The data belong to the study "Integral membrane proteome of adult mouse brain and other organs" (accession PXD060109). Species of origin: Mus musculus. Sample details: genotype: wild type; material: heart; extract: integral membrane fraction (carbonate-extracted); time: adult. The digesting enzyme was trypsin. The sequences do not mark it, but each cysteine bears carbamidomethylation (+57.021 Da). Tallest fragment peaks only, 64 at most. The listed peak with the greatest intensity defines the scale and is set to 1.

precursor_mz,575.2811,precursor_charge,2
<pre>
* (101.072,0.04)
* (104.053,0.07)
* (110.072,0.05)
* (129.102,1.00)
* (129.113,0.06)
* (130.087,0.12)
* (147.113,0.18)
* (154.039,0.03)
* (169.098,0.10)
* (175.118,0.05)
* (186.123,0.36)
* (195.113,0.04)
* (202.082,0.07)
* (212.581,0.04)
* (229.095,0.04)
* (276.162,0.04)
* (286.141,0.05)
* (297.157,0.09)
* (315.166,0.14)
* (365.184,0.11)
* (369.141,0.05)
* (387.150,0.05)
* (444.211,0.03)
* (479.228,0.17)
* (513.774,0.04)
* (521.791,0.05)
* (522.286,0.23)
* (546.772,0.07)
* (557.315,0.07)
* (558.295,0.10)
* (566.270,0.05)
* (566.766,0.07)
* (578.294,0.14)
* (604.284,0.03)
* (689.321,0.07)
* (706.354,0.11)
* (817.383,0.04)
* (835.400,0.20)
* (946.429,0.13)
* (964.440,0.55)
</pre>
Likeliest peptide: GKEEQVNSMK
Reliability: confident, 99%
Mods: none
Theoretical neutral mass: 1148.5496 Da
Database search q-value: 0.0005
Annotation:
147.113,y1
365.184,y3
479.228,y4
578.294,y5
706.354,y6
835.400,y7
964.440,y8
546.772,y9 2+
186.123,b2
315.166,b3
444.211,b4
129.102,y1-H2O
130.087,y1-NH3
817.383,y7-H2O
946.429,y8-H2O
169.098,b2-NH3
297.157,b3-H2O
566.270,precursor-H2O 2+
566.766,precursor-NH3 2+
202.082,internal NS
369.141,internal EEQ-H2O
387.150,internal EEQ
101.072,immonium Q
104.053,immonium M